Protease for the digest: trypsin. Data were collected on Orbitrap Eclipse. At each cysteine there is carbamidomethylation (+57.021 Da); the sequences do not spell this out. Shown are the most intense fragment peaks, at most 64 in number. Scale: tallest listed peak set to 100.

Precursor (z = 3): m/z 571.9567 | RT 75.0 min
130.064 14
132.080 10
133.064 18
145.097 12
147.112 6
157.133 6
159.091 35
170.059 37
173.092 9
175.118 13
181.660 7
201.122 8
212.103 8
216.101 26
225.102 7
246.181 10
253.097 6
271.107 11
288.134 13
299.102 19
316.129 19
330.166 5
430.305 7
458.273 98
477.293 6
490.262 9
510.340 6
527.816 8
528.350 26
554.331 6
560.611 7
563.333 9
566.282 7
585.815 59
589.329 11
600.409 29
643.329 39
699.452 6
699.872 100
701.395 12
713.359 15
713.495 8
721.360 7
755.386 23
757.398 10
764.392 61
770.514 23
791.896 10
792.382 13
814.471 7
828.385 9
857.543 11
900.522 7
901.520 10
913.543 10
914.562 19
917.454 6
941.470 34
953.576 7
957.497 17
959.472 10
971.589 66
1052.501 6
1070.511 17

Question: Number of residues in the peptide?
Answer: It contains 15 residues.

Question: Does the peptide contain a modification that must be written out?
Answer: No reportable modification.

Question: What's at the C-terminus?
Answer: R, arginine.

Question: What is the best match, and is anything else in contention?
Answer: WELDGRPLSSDPVSR
Estimated probability: 0.99

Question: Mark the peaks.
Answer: Imm-W (159.091) | y1 (175.118) | int. LS (201.122) | a2 (288.134) | b2 (316.129) | y4 (458.273) | prec-NH3+++ (566.282) | y11++ (585.815) | y12++ (643.329) | y13++ (699.872) | y14-H2O++ (755.386) | y14++ (764.392) | y9 (957.497)

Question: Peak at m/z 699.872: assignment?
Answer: m/z 699.872 is assigned as y13++, that is, the last 13 residues (LDGRPLSSDPVSR), charge 2+.